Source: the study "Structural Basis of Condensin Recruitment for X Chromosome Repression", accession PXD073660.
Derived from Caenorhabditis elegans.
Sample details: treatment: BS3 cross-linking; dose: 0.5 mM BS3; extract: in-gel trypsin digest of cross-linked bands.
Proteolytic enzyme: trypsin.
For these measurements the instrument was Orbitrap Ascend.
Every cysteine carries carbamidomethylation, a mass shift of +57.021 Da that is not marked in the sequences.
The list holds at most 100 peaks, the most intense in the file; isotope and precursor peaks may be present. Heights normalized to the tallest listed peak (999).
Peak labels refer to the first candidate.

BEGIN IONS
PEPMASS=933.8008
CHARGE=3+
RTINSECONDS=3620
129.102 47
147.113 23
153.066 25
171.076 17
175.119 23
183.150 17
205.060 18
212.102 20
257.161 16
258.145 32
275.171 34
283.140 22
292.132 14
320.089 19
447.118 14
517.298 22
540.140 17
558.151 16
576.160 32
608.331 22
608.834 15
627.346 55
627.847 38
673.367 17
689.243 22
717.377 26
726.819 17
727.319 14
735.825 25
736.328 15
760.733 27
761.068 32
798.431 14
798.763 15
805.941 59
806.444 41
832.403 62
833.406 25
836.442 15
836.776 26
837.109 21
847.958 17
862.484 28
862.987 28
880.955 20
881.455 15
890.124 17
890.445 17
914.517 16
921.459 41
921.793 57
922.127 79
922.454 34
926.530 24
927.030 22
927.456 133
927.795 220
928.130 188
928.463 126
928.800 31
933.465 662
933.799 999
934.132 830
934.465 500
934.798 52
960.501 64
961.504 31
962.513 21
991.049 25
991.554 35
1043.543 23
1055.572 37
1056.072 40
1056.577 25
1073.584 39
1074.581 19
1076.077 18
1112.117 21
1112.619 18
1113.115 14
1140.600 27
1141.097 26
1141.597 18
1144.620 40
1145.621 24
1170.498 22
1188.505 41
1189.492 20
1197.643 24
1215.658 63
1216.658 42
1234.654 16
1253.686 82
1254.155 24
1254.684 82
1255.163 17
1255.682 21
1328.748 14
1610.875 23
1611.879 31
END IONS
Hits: not identified